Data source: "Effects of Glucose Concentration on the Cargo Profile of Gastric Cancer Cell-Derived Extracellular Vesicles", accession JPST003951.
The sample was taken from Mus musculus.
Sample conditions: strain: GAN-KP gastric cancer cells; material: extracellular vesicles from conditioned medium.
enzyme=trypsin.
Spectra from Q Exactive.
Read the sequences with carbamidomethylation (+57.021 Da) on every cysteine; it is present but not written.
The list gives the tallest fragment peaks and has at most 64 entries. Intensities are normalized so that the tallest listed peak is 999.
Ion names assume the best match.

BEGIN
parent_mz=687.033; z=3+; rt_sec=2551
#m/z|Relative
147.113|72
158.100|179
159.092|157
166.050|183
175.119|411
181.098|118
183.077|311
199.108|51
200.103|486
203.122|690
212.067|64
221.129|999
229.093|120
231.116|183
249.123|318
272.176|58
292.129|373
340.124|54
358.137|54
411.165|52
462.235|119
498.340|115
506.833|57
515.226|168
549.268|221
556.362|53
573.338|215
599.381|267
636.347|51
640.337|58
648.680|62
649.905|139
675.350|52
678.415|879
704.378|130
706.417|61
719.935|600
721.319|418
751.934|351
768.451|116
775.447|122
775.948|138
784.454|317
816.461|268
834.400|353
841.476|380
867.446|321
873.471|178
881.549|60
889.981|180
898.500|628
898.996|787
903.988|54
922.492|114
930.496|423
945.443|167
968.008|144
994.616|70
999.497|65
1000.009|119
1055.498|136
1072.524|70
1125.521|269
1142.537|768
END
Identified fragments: 175.119 = y1, 183.077 = b2-17, 200.103 = b2, 340.124 = internal-NNE-18, 358.137 = internal-NNE, 411.165 = b4-17, 498.340 = y4, 599.381 = y10^2, 649.905 = y11^2, 678.415 = y12^2, 719.935 = y13-64^2, 751.934 = y13^2, 768.451 = y6-17, 784.454 = y14-64^2, 816.461 = y14^2, 841.476 = y15-64^2, 873.471 = y15^2, 881.549 = y7-17, 898.500 = y16-64^2, 898.996 = y16-64^2 M+1, 930.496 = y16^2, 994.616 = y8-17
Match: AQNNEM(+15.99)GTSVLIMRPILR
How sure: almost certain, 99%
Molecular formula: C86H151N27O27S2 | Share of listed intensity explained: 46% | From protein: Inositol 1,4,5-trisphosphate-gated calcium channel ITPR3 (Itpr3, P70227) | Position in protein: 1857-1874 | Neutral mass: 2058.077 Da